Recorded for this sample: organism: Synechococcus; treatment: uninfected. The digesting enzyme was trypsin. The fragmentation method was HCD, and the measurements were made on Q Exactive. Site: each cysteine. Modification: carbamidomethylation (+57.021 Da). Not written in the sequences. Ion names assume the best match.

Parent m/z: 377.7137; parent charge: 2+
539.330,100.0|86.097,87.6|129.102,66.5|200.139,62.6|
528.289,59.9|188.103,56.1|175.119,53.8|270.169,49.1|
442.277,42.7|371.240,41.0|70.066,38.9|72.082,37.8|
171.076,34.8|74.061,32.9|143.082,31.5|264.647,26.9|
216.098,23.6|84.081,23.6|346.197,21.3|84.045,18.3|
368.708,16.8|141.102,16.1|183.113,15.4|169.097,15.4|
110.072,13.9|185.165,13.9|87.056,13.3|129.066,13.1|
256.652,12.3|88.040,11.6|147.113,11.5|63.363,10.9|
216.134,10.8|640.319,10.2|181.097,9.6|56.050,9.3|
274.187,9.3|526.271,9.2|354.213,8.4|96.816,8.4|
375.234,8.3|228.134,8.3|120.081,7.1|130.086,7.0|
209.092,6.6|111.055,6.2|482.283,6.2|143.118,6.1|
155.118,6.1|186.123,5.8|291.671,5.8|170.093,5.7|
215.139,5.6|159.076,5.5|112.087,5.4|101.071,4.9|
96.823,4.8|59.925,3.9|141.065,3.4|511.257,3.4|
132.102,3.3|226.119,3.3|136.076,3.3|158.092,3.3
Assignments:
175.12 y(1) +R
274.19 y(2) +V
371.24 y(3) +P
442.28 y(4) +A
539.33 y(5) +P
270.17 y(5)++
216.10 b(2) +NT
158.09 y(1)-NH3
354.21 y(3)-NH3
87.06 a(1)
188.10 a(2)
368.71 precursor-H2O++
70.07 imm P
72.08 imm V
74.06 imm T
112.09 imm R-NH3
Putative IDs:
- NTPAPVR 0.98
Precursor error: -0.6 ppm; Backbone bonds with an ion: 5 of 6; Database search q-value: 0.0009; Neutral mass: 753.413 Da